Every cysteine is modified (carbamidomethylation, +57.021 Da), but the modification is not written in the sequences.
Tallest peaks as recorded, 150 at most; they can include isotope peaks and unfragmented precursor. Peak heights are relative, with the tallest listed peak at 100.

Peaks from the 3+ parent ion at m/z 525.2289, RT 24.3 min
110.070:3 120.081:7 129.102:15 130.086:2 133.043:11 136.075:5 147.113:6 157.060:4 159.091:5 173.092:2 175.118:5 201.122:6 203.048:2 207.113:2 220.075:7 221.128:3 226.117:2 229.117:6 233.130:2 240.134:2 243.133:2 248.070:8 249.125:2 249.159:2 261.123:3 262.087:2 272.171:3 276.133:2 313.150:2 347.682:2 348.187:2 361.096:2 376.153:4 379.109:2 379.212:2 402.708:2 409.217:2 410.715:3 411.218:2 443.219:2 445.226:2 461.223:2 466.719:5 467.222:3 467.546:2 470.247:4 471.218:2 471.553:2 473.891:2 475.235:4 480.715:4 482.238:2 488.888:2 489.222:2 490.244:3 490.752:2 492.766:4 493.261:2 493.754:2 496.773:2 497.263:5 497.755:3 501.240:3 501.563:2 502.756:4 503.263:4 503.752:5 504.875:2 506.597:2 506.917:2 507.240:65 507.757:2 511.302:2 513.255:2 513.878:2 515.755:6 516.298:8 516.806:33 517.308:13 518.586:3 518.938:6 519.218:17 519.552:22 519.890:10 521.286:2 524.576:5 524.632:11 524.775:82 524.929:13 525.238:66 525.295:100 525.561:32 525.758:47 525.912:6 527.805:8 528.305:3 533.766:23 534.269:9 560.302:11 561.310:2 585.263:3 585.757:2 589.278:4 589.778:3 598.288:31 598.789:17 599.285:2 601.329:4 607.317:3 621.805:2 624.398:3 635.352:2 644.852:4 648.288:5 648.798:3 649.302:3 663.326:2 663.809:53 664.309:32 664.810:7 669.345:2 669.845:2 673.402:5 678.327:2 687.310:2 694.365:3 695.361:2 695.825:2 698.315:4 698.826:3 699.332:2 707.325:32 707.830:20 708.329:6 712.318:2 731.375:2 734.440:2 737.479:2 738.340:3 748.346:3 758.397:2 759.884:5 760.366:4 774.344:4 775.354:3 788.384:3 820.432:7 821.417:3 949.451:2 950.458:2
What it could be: {"CSMESYRENLER": "almost certain"}
Mods: only the fixed ones | Error: -0.8 ppm | Intensity explained: 27% | Precursor neutral mass: 1572.665 Da | Order taken from the database: S5-E11
Peak identities: 133.043 = a1, 136.075 = imm(Y), 175.118 = y1, 220.075 = a2, 248.070 = b2, 361.096 = b3-H2O, 379.109 = b3, 519.552 = precursor-NH3³⁺, 519.890 = precursor-NH3³⁺+i, 533.766 = y8²⁺, 534.269 = y8²⁺+i, 589.278 = y9-H2O²⁺, 589.778 = y9-H2O²⁺+i, 598.288 = y9²⁺, 598.789 = y9²⁺+i, 599.285 = y9²⁺+2i, 663.809 = y10²⁺, 664.309 = y10²⁺+i, 664.810 = y10²⁺+2i, 698.315 = y11-H2O²⁺, 707.325 = y11²⁺, 707.830 = y11²⁺+i, 708.329 = y11²⁺+2i

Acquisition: Conditions of this sample: run type: standard. Note that fragmentation was by HCD. The peptides are synthetic standards.